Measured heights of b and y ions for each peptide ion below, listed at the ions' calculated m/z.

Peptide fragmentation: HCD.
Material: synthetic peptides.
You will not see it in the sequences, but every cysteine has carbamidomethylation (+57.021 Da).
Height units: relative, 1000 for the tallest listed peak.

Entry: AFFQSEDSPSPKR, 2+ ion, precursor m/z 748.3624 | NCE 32
175.1190 150 "y1+"
219.1128 420 "b2+"
303.2139 10 "y2+"
336.1954 10 "y6++"
366.1812 150 "b3+"
400.2667 160 "y3+"
487.2987 50 "y4+"
494.2398 50 "b4+"
501.7462 50 "y9++"
565.7755 110 "y10++"
581.2719 40 "b5+"
584.3515 350 "y5+"
639.3097 440 "y11++"
671.3835 610 "y6+"
712.8439 100 "y12++"
786.4105 290 "y7+"
825.3414 20 "b7+"
912.3734 20 "b8+"
915.4531 270 "y8+"
1002.4850 1000 "y9+"
1096.4581 10 "b10+"
1130.5437 300 "y10+"
1277.6121 210 "y11+"

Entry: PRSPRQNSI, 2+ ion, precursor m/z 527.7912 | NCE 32
254.1611 500 "b2+"
341.1932 500 "b3+"
418.7279 500 "b7++"
462.2439 1000 "b8++"
714.3893 500 "y6+"
801.4213 500 "y7+"

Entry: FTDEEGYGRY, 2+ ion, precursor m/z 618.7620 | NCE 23
182.0812 60 "y1+"
249.1234 940 "b2+"
338.1823 50 "y2+"
364.1503 250 "b3+"
395.2037 440 "y3+"
437.1905 20 "y7++"
493.1929 280 "b4+"
494.7040 70 "y8++"
528.2251 290 "b9++"
545.2278 200 "y9++"
558.2671 200 "y4+"
615.2885 1000 "y5+"
622.2355 250 "b5+"
679.2570 50 "b6+"
744.3311 480 "y6+"
842.3203 50 "b7+"
873.3737 250 "y7+"
988.4007 980 "y8+"
1055.4429 30 "b9+"
1089.4484 230 "y9+"

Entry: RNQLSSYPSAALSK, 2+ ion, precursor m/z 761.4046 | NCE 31
147.1128 470 "y1+"
234.1448 980 "y2+"
347.2289 500 "y3+"
418.2660 240 "y4+"
473.7407 60 "b8++"
489.3031 70 "y5+"
512.2939 130 "b4+"
517.2567 160 "b9++"
552.7753 250 "b10++"
588.2938 310 "b11++"
599.3260 70 "b5+"
673.3879 380 "y7+"
686.3580 200 "b6+"
688.3519 50 "b13++"
849.4213 1000 "b7+"
1010.5153 70 "y10+"
1033.5061 140 "b9+"
1104.5432 320 "b10+"
1175.5803 850 "b11+"
1288.6644 560 "b12+"
1375.6964 200 "b13+"

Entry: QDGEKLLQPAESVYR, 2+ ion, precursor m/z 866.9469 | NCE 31
175.1190 208 "y1+"
430.1569 76 "b4+"
524.2827 132 "y4+"
558.2518 57 "b5+"
652.3721 113 "y11++"
653.3253 76 "y5+"
671.3359 76 "b6+"
724.3624 38 "y6+"
745.4041 151 "y13++"
784.4199 132 "b7+"
802.9175 57 "y14++"
821.4152 1000 "y7+"
912.4785 57 "b8+"
949.4738 377 "y8+"
1062.5579 509 "y9+"
1175.6418 377 "y10+"
1303.7368 94 "y11+"

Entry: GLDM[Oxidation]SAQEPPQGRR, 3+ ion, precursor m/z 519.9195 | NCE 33
171.1128 240 "b2+"
175.1190 60 "y1+"
286.1397 150 "b3+"
307.1801 40 "y5++"
355.7065 690 "y6++"
420.2278 90 "y7++"
433.1751 20 "b4+"
484.2570 200 "y8++"
519.7756 420 "y9++"
563.2916 1000 "y10++"
613.3528 20 "y5+"
636.8093 400 "y11++"
694.3228 780 "y12++"
710.4056 110 "y6+"

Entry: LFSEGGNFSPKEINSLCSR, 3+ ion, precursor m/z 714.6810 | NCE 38
175.1190 260 "y1+"
261.1598 300 "b2+"
262.1510 110 "y2+"
348.1918 20 "b3+"
422.1816 170 "y3+"
535.2657 120 "y4+"
553.7848 40 "y9++"
602.3112 290 "y10++"
622.2977 220 "y5+"
645.8271 70 "y11++"
736.3406 480 "y6+"
833.4043 200 "y15++"
849.4247 490 "y7+"
897.9256 30 "y16++"
941.4416 180 "y17++"
978.4673 510 "y8+"
1014.9758 30 "y18++"
1106.5623 130 "y9+"
1203.6150 1000 "y10+"
1290.6471 370 "y11+"
1437.7155 90 "y12+"